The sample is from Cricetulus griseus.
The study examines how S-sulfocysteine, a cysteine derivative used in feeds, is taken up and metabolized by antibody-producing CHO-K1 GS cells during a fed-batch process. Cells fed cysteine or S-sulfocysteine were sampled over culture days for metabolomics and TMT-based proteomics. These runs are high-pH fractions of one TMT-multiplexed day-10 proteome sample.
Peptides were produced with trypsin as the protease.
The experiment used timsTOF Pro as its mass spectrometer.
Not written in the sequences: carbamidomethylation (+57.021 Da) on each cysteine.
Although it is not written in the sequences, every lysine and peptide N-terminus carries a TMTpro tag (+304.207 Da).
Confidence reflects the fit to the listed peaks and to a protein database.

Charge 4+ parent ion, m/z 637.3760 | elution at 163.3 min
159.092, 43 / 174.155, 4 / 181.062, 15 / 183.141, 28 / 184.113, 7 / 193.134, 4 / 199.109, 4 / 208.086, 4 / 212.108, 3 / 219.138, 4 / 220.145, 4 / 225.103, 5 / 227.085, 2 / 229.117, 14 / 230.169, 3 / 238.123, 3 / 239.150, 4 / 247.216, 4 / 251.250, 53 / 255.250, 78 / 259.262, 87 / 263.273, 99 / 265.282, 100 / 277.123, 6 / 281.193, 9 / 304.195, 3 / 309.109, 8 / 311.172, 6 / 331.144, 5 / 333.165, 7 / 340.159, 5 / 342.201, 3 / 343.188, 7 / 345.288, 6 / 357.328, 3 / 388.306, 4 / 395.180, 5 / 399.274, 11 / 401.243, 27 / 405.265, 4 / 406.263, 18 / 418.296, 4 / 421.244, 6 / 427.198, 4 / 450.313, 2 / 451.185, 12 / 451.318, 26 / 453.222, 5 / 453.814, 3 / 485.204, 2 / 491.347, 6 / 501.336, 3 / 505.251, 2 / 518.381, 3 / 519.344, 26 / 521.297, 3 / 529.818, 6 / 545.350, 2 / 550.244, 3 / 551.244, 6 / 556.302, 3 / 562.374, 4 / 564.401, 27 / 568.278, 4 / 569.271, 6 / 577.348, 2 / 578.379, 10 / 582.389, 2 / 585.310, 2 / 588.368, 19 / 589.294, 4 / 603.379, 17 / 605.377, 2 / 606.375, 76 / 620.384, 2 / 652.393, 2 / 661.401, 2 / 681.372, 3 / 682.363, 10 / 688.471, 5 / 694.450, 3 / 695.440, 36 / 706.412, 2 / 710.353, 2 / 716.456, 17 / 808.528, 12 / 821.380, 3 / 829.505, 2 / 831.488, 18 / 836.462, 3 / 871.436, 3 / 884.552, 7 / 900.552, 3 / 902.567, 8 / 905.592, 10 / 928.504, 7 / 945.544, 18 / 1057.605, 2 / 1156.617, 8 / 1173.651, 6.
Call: TISPQNIDILQNPLMIK
ID confidence: 0.99
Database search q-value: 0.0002 | Organism: Cricetulus griseus
Fragment matches: 340.16 internal-PQN | 342.20 internal-IDI | 406.26 b1 | 451.32 y1 | 491.35 a2 | 501.34 b2-H2O | 519.34 b2 | 564.40 y2 | 578.38 a3 | 588.37 b3-H2O | 606.38 b3 | 695.44 y3 | 808.53 y4 | 831.49 b5 | 905.59 y5 | 928.50 b6-NH3 | 945.54 b6 | 1156.62 b8-NH3 | 1173.65 b8